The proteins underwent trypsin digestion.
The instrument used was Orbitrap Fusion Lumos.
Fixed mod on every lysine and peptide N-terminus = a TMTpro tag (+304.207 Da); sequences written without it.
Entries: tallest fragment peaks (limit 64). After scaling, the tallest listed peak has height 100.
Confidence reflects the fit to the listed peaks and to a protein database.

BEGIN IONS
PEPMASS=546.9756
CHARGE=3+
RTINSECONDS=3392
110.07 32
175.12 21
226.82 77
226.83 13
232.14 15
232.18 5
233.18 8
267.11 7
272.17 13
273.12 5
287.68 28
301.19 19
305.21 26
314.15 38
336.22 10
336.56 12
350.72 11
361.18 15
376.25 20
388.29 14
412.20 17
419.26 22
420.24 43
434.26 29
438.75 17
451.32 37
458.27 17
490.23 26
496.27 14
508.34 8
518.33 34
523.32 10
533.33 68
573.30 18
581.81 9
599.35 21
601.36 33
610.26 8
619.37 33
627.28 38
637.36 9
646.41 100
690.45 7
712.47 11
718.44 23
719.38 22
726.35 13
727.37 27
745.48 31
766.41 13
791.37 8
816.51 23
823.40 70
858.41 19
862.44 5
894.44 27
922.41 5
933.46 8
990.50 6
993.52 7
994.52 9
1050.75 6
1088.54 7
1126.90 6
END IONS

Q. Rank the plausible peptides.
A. DILVAPVHEEGR 99%

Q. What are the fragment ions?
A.
110.07  imm H
175.12  y1
232.14  y2
267.11  HE internal
305.21  intact tag
314.15  y5++
361.18  y3
412.20  y7++
420.24  b1
490.23  y4
533.33  b2
610.26  y5-NH3
627.28  y5
646.41  b3
726.35  y6
745.48  b4
816.51  b5
823.40  y7
894.44  y8
993.52  y9